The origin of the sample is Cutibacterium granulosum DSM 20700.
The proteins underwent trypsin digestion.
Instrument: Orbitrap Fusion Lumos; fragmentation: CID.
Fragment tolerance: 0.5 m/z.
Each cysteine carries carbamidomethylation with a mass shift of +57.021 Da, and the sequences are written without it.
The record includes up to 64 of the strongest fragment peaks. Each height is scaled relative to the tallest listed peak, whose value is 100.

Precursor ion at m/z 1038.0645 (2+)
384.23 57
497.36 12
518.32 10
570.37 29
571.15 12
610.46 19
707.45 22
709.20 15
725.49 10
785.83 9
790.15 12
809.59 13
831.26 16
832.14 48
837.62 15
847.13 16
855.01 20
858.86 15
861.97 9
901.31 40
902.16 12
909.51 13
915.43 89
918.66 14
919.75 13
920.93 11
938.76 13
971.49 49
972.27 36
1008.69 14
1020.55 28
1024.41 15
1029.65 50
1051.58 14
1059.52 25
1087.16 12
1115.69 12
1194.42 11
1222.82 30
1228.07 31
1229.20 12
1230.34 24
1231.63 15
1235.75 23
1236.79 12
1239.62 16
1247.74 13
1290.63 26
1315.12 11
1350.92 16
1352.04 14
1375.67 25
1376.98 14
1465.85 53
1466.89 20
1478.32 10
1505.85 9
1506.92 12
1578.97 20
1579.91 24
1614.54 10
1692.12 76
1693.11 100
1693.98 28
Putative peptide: AVQDRPGLTIGIEDLLHLD
Reliability: firm
Other contenders: none
Mods: none
Molecular formula: C91H151N25O30
Theoretical neutral mass: 2074.1059 Da
Bonds covered: 8 of 18
Species: Cutibacterium granulosum
Precursor neutral mass: 2074.114 Da
Peak labels:
384.23 57 y3
497.36 12 y4
518.32 10 unknown
570.37 29 b5
571.15 12 unknown
610.46 19 y5
707.45 22 b7-NH3 or y6-H2O
709.20 15 unknown
725.49 10 y6
785.83 9 unknown
790.15 12 b15 2+
809.59 13 a8
831.26 16 unknown
832.14 48 unknown
837.62 15 b8
847.13 16 unknown
855.01 20 unknown
858.86 15 unknown
861.97 9 unknown
901.31 40 unknown
902.16 12 unknown
909.51 13 unknown
915.43 89 unknown
918.66 14 unknown
919.75 13 unknown
920.93 11 unknown
938.76 13 unknown
971.49 49 b18 2+
972.27 36 unknown
1008.69 14 unknown
1020.55 28 unknown
1024.41 15 unknown
1029.65 50 unknown
1051.58 14 b10
1059.52 25 unknown
1087.16 12 unknown
1115.69 12 unknown
1194.42 11 unknown
1222.82 30 unknown
1228.07 31 unknown
1229.20 12 unknown
1230.34 24 unknown
1231.63 15 unknown
1235.75 23 unknown
1236.79 12 unknown
1239.62 16 unknown
1247.74 13 unknown
1290.63 26 unknown
1315.12 11 unknown
1350.92 16 b13
1352.04 14 b13 13C
1375.67 25 unknown
1376.98 14 unknown
1465.85 53 b14
1466.89 20 b14 13C
1478.32 10 unknown
1505.85 9 y14
1506.92 12 unknown
1578.97 20 b15
1579.91 24 b15 13C
1614.54 10 unknown
1692.12 76 b16
1693.11 100 unknown
1693.98 28 unknown